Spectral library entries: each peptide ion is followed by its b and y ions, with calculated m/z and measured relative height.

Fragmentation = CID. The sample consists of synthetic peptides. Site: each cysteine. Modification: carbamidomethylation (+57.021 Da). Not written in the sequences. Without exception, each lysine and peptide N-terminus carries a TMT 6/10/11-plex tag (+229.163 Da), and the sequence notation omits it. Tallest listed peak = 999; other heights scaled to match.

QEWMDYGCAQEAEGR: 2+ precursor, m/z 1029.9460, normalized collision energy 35
358.229 : 90 [b1],
361.183 : 10 [y3],
432.220 : 60 [y4],
487.271 : 200 [b2],
489.209 : 20 [y9++],
561.263 : 30 [y5],
673.351 : 150 [b3],
689.321 : 20 [y6],
760.358 : 60 [y7],
804.391 : 120 [b4],
919.418 : 949 [b5],
920.389 : 350 [y8],
977.411 : 160 [y9],
1082.481 : 100 [b6],
1139.503 : 60 [b7],
1140.474 : 999 [y10],
1255.501 : 150 [y11],
1299.534 : 60 [b8],
1370.571 : 60 [b9],
1386.541 : 110 [y12],
1498.629 : 40 [b10],
1572.621 : 160 [y13],
1627.672 : 60 [b11],
1698.709 : 20 [b12],
1701.663 : 80 [y14],
1827.752 : 50 [b13],
1884.773 : 30 [b14]

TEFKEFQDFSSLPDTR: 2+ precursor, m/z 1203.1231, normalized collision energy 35
460.260 : 30 [b2],
488.246 : 90 [y4],
583.278 : 10 [y10++],
601.330 : 30 [y5],
607.329 : 20 [b3],
656.812 : 10 [y11++],
688.362 : 30 [y6],
742.395 : 70 [b8++],
775.394 : 50 [y7],
815.930 : 20 [b9++],
859.445 : 20 [b10++],
899.962 : 30 [y13++],
902.962 : 50 [b11++],
922.463 : 749 [y8],
959.504 : 150 [b12++],
964.587 : 120 [b4],
973.497 : 180 [y14++],
1037.490 : 60 [y9],
1038.018 : 100 [y15++],
1065.543 : 100 [b14++],
1093.629 : 180 [b5],
1116.067 : 90 [b15++],
1165.548 : 80 [y10],
1240.698 : 40 [b6],
1312.617 : 180 [y11],
1368.756 : 70 [b7],
1441.659 : 80 [y12],
1483.783 : 999 [b8],
1630.852 : 70 [b9],
1717.884 : 60 [b10],
1798.917 : 70 [y13],
1804.916 : 80 [b11],
1918.000 : 240 [b12],
1945.986 : 40 [y14]

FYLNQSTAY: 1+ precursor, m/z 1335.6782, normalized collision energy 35
377.239 : 30 [b1],
540.302 : 220 [b2],
653.386 : 280 [b3],
767.429 : 330 [b4],
895.488 : 559 [b5],
959.447 : 20 [y8],
982.520 : 440 [b6],
1083.567 : 569 [b7],
1154.604 : 999 [b8]

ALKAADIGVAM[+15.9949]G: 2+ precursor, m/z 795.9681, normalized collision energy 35
294.112 : 30 [y3],
301.207 : 20 [b1],
414.291 : 20 [b2],
450.202 : 20 [y5],
514.829 : 769 [b6++],
563.286 : 60 [y6],
571.371 : 120 [b7++],
599.882 : 370 [b8++],
649.416 : 839 [b9++],
678.313 : 10 [y7],
684.934 : 999 [b10++],
749.350 : 20 [y8],
758.452 : 400 [b11++],
771.549 : 50 [b3],
842.586 : 40 [b4],
913.624 : 70 [b5],
1028.651 : 240 [b6],
1141.734 : 120 [b7],
1177.645 : 20 [y10],
1198.756 : 50 [b8],
1290.729 : 10 [y11],
1297.824 : 110 [b9],
1368.861 : 50 [b10]

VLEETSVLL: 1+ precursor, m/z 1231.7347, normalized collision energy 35
442.323 : 30 [b2],
571.365 : 90 [b3],
700.408 : 140 [b4],
801.456 : 160 [b5],
888.488 : 350 [b6],
987.556 : 679 [b7],
1100.640 : 999 [b8]

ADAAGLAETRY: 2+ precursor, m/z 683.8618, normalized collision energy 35
301.207 : 110 [b1],
338.182 : 30 [y2],
405.211 : 20 [y7++],
416.234 : 679 [b2],
439.230 : 829 [y3],
487.271 : 120 [b3],
558.308 : 130 [b4],
568.273 : 30 [y4],
593.325 : 549 [b10++],
615.330 : 230 [b5],
639.310 : 70 [y5],
728.414 : 280 [b6],
752.394 : 40 [y6],
799.451 : 330 [b7],
809.415 : 140 [y7],
880.452 : 130 [y8],
928.494 : 999 [b8],
951.489 : 719 [y9],
1029.541 : 40 [b9],
1066.516 : 160 [y10]